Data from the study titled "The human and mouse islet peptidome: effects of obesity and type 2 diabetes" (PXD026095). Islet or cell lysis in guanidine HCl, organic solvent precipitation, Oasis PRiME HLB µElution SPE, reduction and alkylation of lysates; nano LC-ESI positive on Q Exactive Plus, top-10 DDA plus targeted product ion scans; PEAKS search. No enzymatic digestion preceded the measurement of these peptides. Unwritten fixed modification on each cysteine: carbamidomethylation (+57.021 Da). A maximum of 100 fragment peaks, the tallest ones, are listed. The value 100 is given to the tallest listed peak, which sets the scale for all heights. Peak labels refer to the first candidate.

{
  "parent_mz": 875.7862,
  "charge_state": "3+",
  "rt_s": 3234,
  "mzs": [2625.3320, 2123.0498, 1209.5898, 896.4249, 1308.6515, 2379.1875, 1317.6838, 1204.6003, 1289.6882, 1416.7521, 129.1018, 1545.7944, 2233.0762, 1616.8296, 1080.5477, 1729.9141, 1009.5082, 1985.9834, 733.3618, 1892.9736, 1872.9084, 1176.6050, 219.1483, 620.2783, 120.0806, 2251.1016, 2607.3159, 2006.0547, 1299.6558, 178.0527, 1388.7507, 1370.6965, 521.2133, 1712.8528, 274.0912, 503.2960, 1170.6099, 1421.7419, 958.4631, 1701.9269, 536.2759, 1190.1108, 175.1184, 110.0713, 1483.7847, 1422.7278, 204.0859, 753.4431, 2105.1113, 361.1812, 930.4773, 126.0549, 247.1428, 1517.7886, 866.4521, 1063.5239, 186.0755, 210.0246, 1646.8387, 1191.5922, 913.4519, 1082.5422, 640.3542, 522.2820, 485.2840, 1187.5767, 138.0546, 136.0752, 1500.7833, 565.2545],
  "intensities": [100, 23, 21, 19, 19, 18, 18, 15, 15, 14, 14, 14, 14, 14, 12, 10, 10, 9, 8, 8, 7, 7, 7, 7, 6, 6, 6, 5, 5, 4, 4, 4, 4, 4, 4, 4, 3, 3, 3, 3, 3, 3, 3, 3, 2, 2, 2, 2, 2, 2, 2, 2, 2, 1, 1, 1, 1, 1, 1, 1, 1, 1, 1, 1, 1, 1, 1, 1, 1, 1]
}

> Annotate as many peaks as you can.
110.0713 [imm(H)]; 120.0806 [imm(F)]; 136.0752 [imm(Y)]; 175.1184 [y1]; 219.1483 [a2]; 247.1428 [b2]; 361.1812 [y3]; 485.2840 [b4-H2O]; 503.2960 [b4]; 521.2133 [y4]; 620.2783 [y5]; 640.3542 [b5]; 733.3618 [y6]; 753.4431 [b6]; 896.4249 [y7]; 1009.5082 [y8]; 1063.5239 [y9-NH3]; 1080.5477 [y9]; 1176.6050 [a10]; 1187.5767 [b10-NH3]; 1190.1108 [y20²⁺]; 1204.6003 [b10]; 1209.5898 [y10]; 1289.6882 [a11]; 1308.6515 [y11]; 1317.6838 [b11]; 1388.7507 [a12]; 1416.7521 [b12]; 1421.7419 [y12]; 1545.7944 [b13]; 1616.8296 [b14]; 1701.9269 [a15]; 1729.9141 [b15]; 1872.9084 [y16]; 1892.9736 [b16]; 1985.9834 [y17]; 2006.0547 [b17]; 2105.1113 [b18]; 2123.0498 [y18]; 2233.0762 [y19-H2O]; 2251.1016 [y19]; 2379.1875 [y20]; 2625.3320 [p]

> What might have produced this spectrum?
FVKQHLCGPHLVEALYLVCGER, 99%